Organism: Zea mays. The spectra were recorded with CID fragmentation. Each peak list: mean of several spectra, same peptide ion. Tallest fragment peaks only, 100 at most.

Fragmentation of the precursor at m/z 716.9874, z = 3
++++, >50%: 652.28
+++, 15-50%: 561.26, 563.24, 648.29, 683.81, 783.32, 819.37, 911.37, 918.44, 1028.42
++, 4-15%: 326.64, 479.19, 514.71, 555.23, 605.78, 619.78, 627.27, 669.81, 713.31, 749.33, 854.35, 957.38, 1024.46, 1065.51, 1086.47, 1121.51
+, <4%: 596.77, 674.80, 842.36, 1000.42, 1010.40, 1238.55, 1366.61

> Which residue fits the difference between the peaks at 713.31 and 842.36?
A difference of 129.05 is observed; it matches glutamate (E), residue mass 129.04.

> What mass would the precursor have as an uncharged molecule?
Applying (m/z − 1.00728) × 3 yields 2147.940 Da.

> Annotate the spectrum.
- 555.23: y4
- 652.28: y5
- 326.64: y5^2
- 783.32: y6
- 854.35: y7
- 911.37: y8
- 1024.46: y9
- 1121.51: y10
- 561.26: y10^2
- 596.77: y11^2
- 713.31: b6
- 842.36: b7
- 957.38: b8
- 479.19: b8^2
- 1028.42: b9
- 514.71: b9^2
- 563.24: b10^2
- 1238.55: b11
- 619.78: b11^2
- 648.29: b12^2
- 1366.61: b13
- 683.81: b13^2
- 749.33: b14^2
- 1010.40: b9-H2O
- 674.80: b13-H2O^2
- 1000.42: a9

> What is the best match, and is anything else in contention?
* FIHEGEEDAPIGAMPGC(cam)YR (near certain)